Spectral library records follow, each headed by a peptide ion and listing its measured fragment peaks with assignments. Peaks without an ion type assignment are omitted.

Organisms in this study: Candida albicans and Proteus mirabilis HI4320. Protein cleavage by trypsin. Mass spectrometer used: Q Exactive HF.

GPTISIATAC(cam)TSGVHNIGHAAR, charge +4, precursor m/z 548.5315
127.087 78 a2
133.043 49 imm C(cam)
155.082 88 b2
175.119 50 y1
238.119 72 b3-H2O
246.155 16 y2
256.128 57 b3
317.191 27 y3
351.205 16 b4-H2O
438.234 33 y8++
454.250 29 y4
511.272 100 y5
624.358 56 y6
738.402 99 y7
875.460 75 y8
1031.551 18 y10
1118.578 26 y11
Estimated confidence: 99%

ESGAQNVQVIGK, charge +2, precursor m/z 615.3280
129.066 11 int. GA
129.102 39 y1-H2O
130.086 14 y1-NH3
145.061 6 int. SG
147.113 25 y1
186.124 26 y2-H2O
187.108 9 y2-NH3
189.087 17 a2
199.071 19 b2-H2O
200.104 6 int. AQ
200.139 6 int. VQ-CO
204.135 100 y2
214.119 8 int. NV
216.098 5 int. SGA
217.082 5 b2
228.134 28 int. VQ
243.109 12 int. QN
256.093 14 b3-H2O
257.125 5 int. GAQ
274.104 10 b3
317.219 58 y3
327.131 22 b4-H2O
327.202 15 int. VQV
342.178 33 int. QNV
344.158 9 int. SGAQ
416.287 28 y4
441.245 19 int. NVQV
455.190 9 b5-H2O
470.238 10 int. QNVQ
527.321 13 y5-NH3
544.344 22 y5
668.303 11 b7-H2O
757.461 21 y7
868.489 9 y8-NH3
885.512 7 y8
1013.565 4 y10
Estimated confidence: 99%

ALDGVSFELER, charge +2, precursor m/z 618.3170
120.081 79 imm F
157.133 100 a2
158.093 17 y1-NH3
175.119 66 y1
185.128 31 b2
693.368 17 y5
780.383 67 y6
936.468 21 y8
1051.495 33 y9
Estimated confidence: 99%

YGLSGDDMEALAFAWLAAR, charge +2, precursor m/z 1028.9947
120.081 94 imm F
136.076 92 imm Y
143.117 20 int. GL-CO
159.092 42 imm W
171.112 31 int. GL
175.119 100 y1
185.129 21 int. AL
201.123 37 int. LS
221.092 83 b2
317.194 30 y3
375.115 36 int. SGDD
430.280 44 y4
616.359 48 y5
687.395 52 y6
834.463 64 y7
905.496 89 y8
1018.578 62 y9
1089.613 89 y10
1218.658 74 y11
1349.716 50 y12
1464.737 31 y13
1636.786 49 y15
Estimated confidence: 99%